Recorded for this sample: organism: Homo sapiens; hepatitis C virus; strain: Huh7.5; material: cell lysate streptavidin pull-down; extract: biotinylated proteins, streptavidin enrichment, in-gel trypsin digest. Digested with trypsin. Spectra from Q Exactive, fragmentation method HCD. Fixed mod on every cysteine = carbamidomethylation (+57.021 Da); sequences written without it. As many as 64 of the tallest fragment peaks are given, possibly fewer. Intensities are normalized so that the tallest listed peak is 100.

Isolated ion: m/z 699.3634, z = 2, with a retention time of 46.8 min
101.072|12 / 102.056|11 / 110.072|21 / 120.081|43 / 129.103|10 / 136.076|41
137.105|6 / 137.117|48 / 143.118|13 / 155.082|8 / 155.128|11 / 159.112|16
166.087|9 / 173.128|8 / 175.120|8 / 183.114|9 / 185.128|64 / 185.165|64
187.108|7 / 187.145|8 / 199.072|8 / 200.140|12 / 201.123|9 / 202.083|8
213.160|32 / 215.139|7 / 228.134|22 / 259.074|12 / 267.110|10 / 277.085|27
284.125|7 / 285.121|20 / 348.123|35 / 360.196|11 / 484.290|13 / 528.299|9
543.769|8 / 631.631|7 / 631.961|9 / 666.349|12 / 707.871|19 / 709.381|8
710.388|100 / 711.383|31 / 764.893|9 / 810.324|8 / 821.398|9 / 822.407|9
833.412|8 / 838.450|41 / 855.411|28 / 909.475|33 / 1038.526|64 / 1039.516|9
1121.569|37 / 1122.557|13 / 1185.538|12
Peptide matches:
#1 LVM(ox)EAQPEWLR(+10)	almost certain
Molecular formula: C56[13C]6H98N12[15N]4O18S
Calculated mass: 1396.7048 Da
Precursor error: +5.3 ppm
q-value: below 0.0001
Source protein: Protein bicaudal D homolog 2 (BICD2, Q8TD16)
Residues: 13-23
Annotated peaks:
101.072|12 imm(Q) / 102.056|11 imm(E) / 110.072|21 n/a / 120.081|43 n/a / 129.103|10 n/a / 136.076|41 n/a
137.105|6 n/a / 137.117|48 n/a / 143.118|13 n/a / 155.082|8 n/a / 155.128|11 n/a / 159.112|16 n/a
166.087|9 n/a / 173.128|8 n/a / 175.120|8 n/a / 183.114|9 n/a / 185.128|64 y1+ / 185.165|64 a2+
187.108|7 n/a / 187.145|8 n/a / 199.072|8 n/a / 200.140|12 n/a / 201.123|9 n/a / 202.083|8 n/a
213.160|32 b2+ / 215.139|7 n/a / 228.134|22 n/a / 259.074|12 n/a / 267.110|10 n/a / 277.085|27 n/a
284.125|7 n/a / 285.121|20 n/a / 348.123|35 M(ox)EA internal / 360.196|11 b3+ / 484.290|13 y3+ / 528.299|9 n/a
543.769|8 n/a / 631.631|7 n/a / 631.961|9 n/a / 666.349|12 n/a / 707.871|19 n/a / 709.381|8 n/a
710.388|100 y5+ / 711.383|31 n/a / 764.893|9 n/a / 810.324|8 n/a / 821.398|9 n/a / 822.407|9 n/a
833.412|8 n/a / 838.450|41 y6+ / 855.411|28 n/a / 909.475|33 y7+ / 1038.526|64 y8+ / 1039.516|9 n/a
1121.569|37 y9-CH4SO+ / 1122.557|13 n/a / 1185.538|12 n/a